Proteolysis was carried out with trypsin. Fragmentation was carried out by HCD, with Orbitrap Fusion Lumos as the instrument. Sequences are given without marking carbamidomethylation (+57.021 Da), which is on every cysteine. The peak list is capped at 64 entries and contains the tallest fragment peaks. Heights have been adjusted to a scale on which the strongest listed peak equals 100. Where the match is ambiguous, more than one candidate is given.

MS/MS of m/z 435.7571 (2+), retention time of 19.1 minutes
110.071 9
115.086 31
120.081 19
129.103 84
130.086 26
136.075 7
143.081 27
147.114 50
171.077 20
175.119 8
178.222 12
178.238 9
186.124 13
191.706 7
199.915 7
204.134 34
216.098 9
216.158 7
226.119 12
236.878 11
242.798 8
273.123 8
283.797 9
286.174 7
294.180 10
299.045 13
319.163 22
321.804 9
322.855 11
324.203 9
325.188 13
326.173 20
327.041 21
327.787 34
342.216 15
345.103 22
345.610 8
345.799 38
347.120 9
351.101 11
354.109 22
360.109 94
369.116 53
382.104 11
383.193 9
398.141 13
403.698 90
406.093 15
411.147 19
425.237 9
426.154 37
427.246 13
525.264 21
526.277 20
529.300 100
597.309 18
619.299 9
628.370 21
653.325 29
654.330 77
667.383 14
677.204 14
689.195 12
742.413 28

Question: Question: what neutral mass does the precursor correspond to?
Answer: The value is 869.500 Da, the product of (m/z − 1.00728) and 2.

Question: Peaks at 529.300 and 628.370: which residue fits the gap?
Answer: Taking the difference yields 99.070, in agreement with valine (V), residue mass 99.068.

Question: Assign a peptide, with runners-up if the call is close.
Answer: KNVPIDGK
Confidence: 0.99

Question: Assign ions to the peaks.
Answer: 129.103: y1-H2O, 130.086: y1-NH3, 147.114: y1, 186.124: y2-H2O, 204.134: y2, 226.119: b2-NH3, 319.163: y3, 324.203: b3-H2O, 325.188: b3-NH3, 326.173: PID internal, 342.216: b3, 383.193: PIDG internal, 427.246: p-NH3^2+, 529.300: y5, 628.370: y6, 667.383: b6, 742.413: y7